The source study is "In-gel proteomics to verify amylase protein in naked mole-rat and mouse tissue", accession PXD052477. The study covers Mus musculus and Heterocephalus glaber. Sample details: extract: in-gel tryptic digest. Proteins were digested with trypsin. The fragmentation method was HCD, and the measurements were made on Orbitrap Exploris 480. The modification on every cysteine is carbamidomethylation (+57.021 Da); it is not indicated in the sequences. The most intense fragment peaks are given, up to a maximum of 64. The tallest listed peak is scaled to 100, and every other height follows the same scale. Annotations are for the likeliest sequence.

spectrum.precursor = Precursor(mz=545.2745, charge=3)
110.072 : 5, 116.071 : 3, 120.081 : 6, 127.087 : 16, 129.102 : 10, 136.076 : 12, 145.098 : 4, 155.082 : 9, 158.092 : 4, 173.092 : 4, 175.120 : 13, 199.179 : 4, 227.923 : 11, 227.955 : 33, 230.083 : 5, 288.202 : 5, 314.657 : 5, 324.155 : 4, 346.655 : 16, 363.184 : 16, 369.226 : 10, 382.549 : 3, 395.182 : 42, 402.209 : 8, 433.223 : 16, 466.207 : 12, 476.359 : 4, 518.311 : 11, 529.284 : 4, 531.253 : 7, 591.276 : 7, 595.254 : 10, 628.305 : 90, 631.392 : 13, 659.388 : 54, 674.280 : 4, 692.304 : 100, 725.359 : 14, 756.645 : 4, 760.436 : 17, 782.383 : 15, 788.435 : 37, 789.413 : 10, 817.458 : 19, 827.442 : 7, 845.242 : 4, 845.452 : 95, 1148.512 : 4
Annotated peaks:
imm F: 120.081
internal-GP-CO: 127.087
internal-GP: 155.082
y1-NH3: 158.092
y1: 175.120
y6-CH4SO++: 314.657
internal-PPE: 324.155
y6++: 346.655
y7-CH4SO++: 363.184
y7++: 395.182
y4-CH4SO: 402.209
b3: 433.223
y4: 466.207
b4-NH3: 529.284
y5-CH4SO: 531.253
y5: 595.254
y6-CH4SO: 628.305
a5: 631.392
b5: 659.388
y6: 692.304
y7-CH4SO: 725.359
a6: 760.436
y8-CH4SO: 782.383
b6: 788.435
a7: 817.458
b7-H2O: 827.442
b7: 845.452
Call: RFELLEGPPESM[Oxidation]GR, probability 0.99
Theoretical neutral mass: 1632.7930 Da | Precursor mass error: +5.3 ppm | Share of listed intensity explained: 80% | Bond coverage: 8 of 13 | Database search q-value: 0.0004 | Precursor neutral mass: 1632.802 Da | Residues whose order the peaks leave open: R1-E3, S11-G13